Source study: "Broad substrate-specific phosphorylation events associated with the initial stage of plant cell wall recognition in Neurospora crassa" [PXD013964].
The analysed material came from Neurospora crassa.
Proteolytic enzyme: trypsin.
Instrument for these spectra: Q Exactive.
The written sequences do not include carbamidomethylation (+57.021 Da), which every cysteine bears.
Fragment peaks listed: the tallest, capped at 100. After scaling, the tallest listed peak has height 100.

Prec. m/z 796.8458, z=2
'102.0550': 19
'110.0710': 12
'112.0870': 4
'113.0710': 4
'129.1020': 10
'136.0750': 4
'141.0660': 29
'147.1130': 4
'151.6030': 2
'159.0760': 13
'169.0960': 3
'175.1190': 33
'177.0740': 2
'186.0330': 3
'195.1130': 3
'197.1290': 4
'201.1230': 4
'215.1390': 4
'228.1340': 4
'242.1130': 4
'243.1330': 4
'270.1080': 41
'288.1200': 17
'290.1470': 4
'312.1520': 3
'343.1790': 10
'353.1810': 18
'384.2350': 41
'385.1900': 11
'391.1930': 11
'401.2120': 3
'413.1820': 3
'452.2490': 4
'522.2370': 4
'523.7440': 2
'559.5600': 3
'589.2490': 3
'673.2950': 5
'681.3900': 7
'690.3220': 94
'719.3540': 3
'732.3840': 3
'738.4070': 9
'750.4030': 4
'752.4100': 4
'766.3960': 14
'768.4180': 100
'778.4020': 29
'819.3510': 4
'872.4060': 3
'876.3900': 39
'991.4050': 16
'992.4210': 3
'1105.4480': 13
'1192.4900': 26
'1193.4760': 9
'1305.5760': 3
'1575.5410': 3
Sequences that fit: {"GTELSNDGEPAMTDR": "99%"}
Modified residues: none
Molecular formula: C62H101N19O28S
Theoretical neutral mass: 1591.6784 Da
Precursor error: -0.9 ppm
Bonds covered: 11 of 14
Organism: Neurospora crassa
Matched peaks: Imm-E = 102.0550 | Imm-R-NH3 = 112.0870 | b2-H2O = 141.0660 | b2 = 159.0760 | internal PA = 169.0960 | y1 = 175.1190 | internal LS = 201.1230 | internal EL-CO = 215.1390 | internal EL = 243.1330 | b3-H2O = 270.1080 | b3 = 288.1200 | y2 = 290.1470 | y3 = 391.1930 | y4 = 522.2370 | y6-NH3 = 673.2950 | y6 = 690.3220 | y8 = 876.3900 | y9 = 991.4050 | y10 = 1105.4480 | y11 = 1192.4900 | y12 = 1305.5760